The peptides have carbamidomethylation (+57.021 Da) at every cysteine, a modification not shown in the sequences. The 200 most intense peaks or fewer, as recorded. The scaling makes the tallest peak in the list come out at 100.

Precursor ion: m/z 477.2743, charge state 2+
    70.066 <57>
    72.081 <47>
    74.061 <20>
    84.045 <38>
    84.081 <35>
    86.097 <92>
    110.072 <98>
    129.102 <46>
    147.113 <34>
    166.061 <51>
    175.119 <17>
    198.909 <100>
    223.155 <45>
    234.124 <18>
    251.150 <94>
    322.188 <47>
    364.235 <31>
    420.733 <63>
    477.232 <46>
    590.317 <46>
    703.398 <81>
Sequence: IHLLSNEK (prob. 0.99)
Formula: C42H72N12O13
Theoretical neutral mass: 952.5342 Da
Precursor error: -0.1 ppm
Intensity explained: 64%
Backbone bonds with an ion: 4 of 7
Specificity: one end was not made by the enzyme
Annotation:
84.045,E-H2O immonium
84.081,K-NH3 immonium
86.097,L/I immonium
110.072,H immonium
129.102,y1-H2O+
147.113,y1+
223.155,a2+
251.150,b2+
364.235,b3+
420.733,y7++
590.317,y5+
703.398,y6+

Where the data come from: The sample material stems from Rattus norvegicus. Sample details: method: nanoLC-MS/MS, data-dependent acquisition, label-free. Cleavage enzyme: trypsin.